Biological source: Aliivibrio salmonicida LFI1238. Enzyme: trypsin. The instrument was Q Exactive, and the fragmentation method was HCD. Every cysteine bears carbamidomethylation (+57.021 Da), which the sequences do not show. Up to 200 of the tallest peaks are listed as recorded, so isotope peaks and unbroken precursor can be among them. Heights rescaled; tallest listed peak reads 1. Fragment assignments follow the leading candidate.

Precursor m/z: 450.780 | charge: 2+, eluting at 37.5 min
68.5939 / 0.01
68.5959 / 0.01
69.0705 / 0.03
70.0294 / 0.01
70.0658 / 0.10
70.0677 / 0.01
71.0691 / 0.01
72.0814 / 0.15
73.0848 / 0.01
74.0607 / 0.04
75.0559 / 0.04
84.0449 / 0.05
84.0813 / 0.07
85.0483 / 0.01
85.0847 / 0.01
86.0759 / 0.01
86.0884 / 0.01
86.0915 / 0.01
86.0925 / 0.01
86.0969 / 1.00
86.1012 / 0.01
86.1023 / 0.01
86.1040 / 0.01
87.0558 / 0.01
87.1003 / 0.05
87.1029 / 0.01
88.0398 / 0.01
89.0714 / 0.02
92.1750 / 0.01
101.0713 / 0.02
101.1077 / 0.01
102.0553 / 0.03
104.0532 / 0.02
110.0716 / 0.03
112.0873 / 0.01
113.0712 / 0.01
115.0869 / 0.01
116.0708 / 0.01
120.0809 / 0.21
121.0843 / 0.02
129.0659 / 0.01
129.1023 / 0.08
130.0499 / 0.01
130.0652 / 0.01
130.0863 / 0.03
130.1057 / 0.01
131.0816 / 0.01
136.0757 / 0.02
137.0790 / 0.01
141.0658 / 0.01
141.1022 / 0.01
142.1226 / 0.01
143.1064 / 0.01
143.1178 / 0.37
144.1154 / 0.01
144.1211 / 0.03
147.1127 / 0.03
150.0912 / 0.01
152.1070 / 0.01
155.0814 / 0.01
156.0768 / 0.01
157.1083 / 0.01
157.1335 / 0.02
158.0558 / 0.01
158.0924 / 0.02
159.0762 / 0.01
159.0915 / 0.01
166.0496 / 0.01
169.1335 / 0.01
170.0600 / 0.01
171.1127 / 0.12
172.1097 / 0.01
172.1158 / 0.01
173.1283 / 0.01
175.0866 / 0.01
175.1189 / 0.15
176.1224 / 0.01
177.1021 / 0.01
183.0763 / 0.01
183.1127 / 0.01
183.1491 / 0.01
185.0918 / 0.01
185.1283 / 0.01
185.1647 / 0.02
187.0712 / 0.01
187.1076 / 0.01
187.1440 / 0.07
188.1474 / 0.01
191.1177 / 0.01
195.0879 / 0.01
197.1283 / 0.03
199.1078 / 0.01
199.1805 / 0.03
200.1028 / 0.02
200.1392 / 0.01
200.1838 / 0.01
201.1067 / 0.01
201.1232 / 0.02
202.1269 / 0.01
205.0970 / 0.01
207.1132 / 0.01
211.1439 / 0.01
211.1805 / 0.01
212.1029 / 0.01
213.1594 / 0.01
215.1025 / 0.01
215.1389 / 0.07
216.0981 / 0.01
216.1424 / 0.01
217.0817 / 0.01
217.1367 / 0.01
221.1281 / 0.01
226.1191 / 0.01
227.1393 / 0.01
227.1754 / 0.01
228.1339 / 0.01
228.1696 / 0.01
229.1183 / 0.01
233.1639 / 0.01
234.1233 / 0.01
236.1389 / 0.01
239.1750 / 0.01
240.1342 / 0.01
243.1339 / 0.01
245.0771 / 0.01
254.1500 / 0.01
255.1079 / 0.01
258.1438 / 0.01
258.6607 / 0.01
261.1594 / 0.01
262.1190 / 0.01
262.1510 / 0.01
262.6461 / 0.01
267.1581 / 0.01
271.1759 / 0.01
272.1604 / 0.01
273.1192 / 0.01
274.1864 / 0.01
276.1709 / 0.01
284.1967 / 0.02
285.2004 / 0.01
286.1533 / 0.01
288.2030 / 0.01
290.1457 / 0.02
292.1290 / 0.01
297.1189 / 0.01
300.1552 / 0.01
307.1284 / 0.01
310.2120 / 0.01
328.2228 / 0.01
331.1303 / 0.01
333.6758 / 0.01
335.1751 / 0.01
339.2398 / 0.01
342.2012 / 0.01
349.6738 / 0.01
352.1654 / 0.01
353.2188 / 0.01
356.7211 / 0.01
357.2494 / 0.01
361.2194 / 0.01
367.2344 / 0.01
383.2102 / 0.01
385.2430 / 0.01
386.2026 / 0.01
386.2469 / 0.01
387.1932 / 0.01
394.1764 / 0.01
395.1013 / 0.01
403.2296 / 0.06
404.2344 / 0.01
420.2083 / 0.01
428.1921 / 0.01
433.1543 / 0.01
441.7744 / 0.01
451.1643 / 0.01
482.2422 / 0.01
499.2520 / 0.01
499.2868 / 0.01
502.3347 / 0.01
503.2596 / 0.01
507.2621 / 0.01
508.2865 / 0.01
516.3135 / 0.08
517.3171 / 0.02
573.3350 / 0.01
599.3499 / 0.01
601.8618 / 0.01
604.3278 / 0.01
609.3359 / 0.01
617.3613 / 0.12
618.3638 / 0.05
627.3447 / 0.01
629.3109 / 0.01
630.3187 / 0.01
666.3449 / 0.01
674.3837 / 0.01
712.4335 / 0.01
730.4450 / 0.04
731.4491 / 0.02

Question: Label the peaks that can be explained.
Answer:
m/z 86.10: L/I immonium
m/z 143.12: a2
m/z 175.12: y1
m/z 171.11: b2
m/z 617.36: y5
m/z 516.31: y4
m/z 187.14: IT-CO internal
m/z 215.14: IT internal
m/z 403.23: y3
m/z 618.36: y5 13C
m/z 74.06: T immonium
m/z 730.45: y6
m/z 199.18: II-CO internal
m/z 144.12: a2 13C
m/z 197.13: IT-H2O internal
m/z 201.12: LD-CO internal
m/z 731.45: y6 13C
m/z 290.15: y2
m/z 517.32: y4 13C
m/z 284.20: b3
m/z 158.09: y1-NH3
m/z 273.12: y2-NH3
m/z 367.23: b4-H2O
m/z 88.04: D immonium
m/z 385.24: b4
m/z 310.21: IIT-H2O internal
m/z 386.20: y3-NH3
m/z 227.18: II internal
m/z 112.09: R-NH3 immonium
m/z 172.12: b2 13C
m/z 176.12: y1 13C
m/z 229.12: LD internal
m/z 404.23: y3 13C
m/z 216.14: IT internal 13C
m/z 356.72: y6-H2O²⁺
m/z 328.22: IIT internal
m/z 188.15: IT-CO internal 13C
m/z 157.11: y1-H2O
m/z 200.18: II-CO internal 13C
m/z 712.43: y6-H2O
m/z 599.35: y5-H2O
m/z 258.66: y4²⁺
m/z 202.13: LD-CO internal 13C
m/z 499.29: y4-NH3
m/z 285.20: b3 13C
m/z 357.25: a4
m/z 386.25: b4 13C
m/z 441.77: parent-H2O²⁺
m/z 342.20: LLD internal

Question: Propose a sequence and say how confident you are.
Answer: GIITLLDR - 0.99

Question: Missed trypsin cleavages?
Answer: No.